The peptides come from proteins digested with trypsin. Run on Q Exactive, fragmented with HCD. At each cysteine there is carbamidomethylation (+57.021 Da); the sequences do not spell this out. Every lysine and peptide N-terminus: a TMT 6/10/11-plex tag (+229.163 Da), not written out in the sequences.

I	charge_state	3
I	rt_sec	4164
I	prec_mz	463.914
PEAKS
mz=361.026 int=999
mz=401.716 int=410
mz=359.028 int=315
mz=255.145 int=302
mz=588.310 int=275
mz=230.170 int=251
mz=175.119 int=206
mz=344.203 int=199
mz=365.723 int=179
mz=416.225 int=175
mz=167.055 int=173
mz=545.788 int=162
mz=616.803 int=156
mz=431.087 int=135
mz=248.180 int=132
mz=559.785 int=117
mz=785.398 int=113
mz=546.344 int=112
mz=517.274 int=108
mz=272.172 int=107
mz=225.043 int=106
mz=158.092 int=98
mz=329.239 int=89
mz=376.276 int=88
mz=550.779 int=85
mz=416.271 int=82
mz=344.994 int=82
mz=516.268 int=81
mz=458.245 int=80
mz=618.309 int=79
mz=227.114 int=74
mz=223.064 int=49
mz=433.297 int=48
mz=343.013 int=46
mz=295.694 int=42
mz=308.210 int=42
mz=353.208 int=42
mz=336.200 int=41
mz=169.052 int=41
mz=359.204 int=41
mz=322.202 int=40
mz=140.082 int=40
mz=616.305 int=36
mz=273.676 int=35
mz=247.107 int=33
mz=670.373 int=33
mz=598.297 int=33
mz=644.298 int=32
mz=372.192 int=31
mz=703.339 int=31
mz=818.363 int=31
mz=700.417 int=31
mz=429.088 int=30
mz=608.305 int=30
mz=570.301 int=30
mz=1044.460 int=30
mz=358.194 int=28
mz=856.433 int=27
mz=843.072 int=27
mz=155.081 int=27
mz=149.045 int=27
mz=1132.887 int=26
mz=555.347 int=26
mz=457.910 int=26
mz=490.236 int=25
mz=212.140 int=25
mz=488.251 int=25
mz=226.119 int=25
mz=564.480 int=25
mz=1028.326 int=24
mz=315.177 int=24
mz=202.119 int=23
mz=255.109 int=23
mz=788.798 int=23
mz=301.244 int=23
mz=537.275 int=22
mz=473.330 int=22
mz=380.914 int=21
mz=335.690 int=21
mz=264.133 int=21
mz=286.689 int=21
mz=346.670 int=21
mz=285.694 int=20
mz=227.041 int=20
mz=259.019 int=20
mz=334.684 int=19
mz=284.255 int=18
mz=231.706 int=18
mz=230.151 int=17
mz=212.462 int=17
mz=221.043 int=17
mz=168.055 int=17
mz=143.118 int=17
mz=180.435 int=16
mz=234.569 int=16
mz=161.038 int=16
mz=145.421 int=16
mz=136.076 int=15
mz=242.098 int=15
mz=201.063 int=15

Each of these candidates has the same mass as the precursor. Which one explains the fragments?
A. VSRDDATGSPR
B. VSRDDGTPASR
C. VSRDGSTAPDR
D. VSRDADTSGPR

A, i.e. VSRDDATGSPR. The number of matched b and y ions is 16 for A, 10 for B, 10 for C and 12 for D.

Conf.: 99%
Labelled peaks: 401.716 = b5++, 255.145 = y2-NH3+, 588.310 = y6+, 230.170 = intact tag, 175.119 = y1+, 344.203 = b4++, 416.225 = y4+, 559.785 = b9++, 785.398 = b5-NH3+, 517.274 = y5+, 272.172 = y2+, 158.092 = y1-NH3+, 329.239 = b1+, 550.779 = b9-H2O++, 416.271 = b2+, 516.268 = b8++, 359.204 = y3+, 670.373 = b4-NH3+, 703.339 = y7+, 818.363 = y8+, 608.305 = b10++, 570.301 = y6-H2O+, 856.433 = b6-NH3+, 555.347 = b3-NH3+, 457.910 = parent-H2O+++, 301.244 = a1+, 335.690 = b4-NH3++, 286.689 = b3++